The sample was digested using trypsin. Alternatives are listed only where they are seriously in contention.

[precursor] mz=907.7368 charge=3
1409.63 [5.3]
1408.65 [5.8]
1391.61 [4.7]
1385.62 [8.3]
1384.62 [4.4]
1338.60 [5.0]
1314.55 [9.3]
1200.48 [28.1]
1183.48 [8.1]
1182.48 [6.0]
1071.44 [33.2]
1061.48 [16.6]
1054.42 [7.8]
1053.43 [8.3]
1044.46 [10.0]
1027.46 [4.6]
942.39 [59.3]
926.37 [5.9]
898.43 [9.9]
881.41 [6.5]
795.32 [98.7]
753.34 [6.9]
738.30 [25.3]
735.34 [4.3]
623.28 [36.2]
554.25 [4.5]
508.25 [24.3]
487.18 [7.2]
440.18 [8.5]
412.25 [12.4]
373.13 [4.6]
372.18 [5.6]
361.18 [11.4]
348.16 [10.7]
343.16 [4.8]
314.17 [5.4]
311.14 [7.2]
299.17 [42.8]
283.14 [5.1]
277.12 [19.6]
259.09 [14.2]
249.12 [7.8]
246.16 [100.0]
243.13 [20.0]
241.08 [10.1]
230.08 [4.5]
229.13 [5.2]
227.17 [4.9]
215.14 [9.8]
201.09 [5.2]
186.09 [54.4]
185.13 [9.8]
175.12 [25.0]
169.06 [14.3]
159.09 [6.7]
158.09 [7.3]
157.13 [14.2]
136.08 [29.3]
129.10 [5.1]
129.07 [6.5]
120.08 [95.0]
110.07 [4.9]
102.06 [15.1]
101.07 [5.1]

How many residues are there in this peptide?
23 residues.

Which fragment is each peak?
m/z 175.12: y1 +R
m/z 246.16: y2 +A
m/z 361.18: y3 +D
m/z 508.25: y4 +F
m/z 623.28: y5 +D
m/z 738.30: y6 +D
m/z 795.32: y7 +G
m/z 942.39: y8 +F
m/z 1071.44: y9 +E
m/z 1200.48: y10 +E
m/z 186.09: b2 +GQ
m/z 299.17: b3 +L
m/z 412.25: b4 +L
m/z 898.43: b8
m/z 1061.48: b9 +Y
m/z 229.13: y2-NH3
m/z 1053.43: y9-H2O
m/z 1054.42: y9-NH3
m/z 1182.48: y10-H2O
m/z 169.06: b2-NH3
m/z 753.34: b7-NH3
m/z 1044.46: b9-NH3
m/z 1391.61: b12-NH3
m/z 158.09: a2
m/z 157.13: internal AL-CO
m/z 185.13: internal AL
m/z 201.09: internal EA
m/z 215.14: internal LE-CO
m/z 227.17: internal LL
m/z 230.08: internal ND
m/z 241.08: internal EE-H2O
m/z 243.13: internal LE
m/z 249.12: internal FE-CO
m/z 259.09: internal EE
m/z 277.12: internal FE
m/z 283.14: internal YF-CO
m/z 311.14: internal YF
m/z 314.17: internal EAL
m/z 343.16: internal LND
m/z 348.16: internal FEA
m/z 372.18: internal LEE
m/z 373.13: internal DEQ
m/z 440.18: internal YFE
m/z 487.18: internal NDEQ
m/z 101.07: imm. Q
m/z 102.06: imm. E
m/z 120.08: imm. F
m/z 136.08: imm. Y
m/z 1183.48: y10-H2O isotope

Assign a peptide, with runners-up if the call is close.
GQLLNDEQYFEALEEFGDDFDAR 0.99

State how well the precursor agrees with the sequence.
The computed m/z is 907.7365; the error is therefore +0.3 ppm.

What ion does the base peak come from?
Identity of m/z 246.16: y2 - the last 2 residues (AR), charge 1+.

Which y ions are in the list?
y1, y2, y3, y4, y5, y6, y7, y8, y9 and y10.

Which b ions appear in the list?
b2, b3, b4, b8 and b9.